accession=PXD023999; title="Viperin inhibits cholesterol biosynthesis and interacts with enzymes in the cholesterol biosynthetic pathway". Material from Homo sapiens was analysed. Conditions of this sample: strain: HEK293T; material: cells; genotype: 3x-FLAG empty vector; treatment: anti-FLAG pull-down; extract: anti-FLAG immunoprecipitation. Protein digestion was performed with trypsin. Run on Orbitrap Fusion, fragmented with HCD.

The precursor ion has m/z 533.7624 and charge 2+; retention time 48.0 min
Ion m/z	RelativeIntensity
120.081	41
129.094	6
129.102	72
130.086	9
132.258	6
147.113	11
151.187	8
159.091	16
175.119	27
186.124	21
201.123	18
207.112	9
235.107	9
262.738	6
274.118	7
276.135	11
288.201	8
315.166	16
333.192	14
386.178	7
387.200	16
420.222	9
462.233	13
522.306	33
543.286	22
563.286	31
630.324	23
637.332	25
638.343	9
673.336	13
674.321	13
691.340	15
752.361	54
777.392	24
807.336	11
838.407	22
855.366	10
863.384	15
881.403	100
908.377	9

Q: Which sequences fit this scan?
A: GKEDDSFLR
P(correct): 99%

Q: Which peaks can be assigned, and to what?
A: 175.12 (y1); 288.20 (y2); 522.31 (y4); 637.33 (y5); 752.36 (y6); 881.40 (y7); 186.12 (b2); 315.17 (b3); 863.38 (y7-H2O); 207.11 (int. SF-CO); 235.11 (int. SF); 120.08 (imm. F)

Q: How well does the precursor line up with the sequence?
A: Calculated m/z 533.7618 implies an error of +1.1 ppm.

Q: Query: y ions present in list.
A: y1, y2, y4, y5, y6 and y7.

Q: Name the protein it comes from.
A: DNA-directed RNA polymerase I subunit RPA2 (POLR1B, Q9H9Y6), residues 271 to 279.

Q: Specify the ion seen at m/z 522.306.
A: The peak at m/z 522.306 is y4: the last 4 residues (SFLR), charge 1+.